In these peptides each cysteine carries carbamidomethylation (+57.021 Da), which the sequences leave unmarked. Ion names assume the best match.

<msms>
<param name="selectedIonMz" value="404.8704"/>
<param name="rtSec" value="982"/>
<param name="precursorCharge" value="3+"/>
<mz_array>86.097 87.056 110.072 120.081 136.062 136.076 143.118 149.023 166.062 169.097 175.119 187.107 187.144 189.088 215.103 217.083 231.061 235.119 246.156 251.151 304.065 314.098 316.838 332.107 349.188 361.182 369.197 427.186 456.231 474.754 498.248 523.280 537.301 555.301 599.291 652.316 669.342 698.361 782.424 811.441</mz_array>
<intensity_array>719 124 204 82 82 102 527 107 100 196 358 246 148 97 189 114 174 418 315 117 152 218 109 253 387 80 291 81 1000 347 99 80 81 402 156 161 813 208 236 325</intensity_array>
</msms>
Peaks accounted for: 175.119 [y1 +R], 369.197 [y3 +GH], 456.231 [y4 +S], 555.301 [y5 +V], 669.342 [y6 +N], 782.424 [y7 +L], 215.103 [b2 +VD], 652.316 [y6-NH3], 187.107 [a2], 189.088 [internal-DT-CO], 217.083 [internal-DT], 231.061 [internal-DD], 314.098 [internal-DDT-H2O], 332.107 [internal-DDT], 86.097 [imm L/I], 87.056 [imm N], 110.072 [imm H]
Call: VDDTLNVSGHR
Est. probability: 0.99
Modified residues: none
Matched intensity: 57%
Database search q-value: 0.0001
From protein: Acetyl-coenzyme A synthetase (TGME49_266640, A0A125YT21)
Measured neutral mass: 1211.589 Da

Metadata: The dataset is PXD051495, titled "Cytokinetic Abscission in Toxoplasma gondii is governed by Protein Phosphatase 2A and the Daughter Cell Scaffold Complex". Sample: Toxoplasma gondii. Digestion was done with trypsin. MS/MS acquired on Q Exactive HF.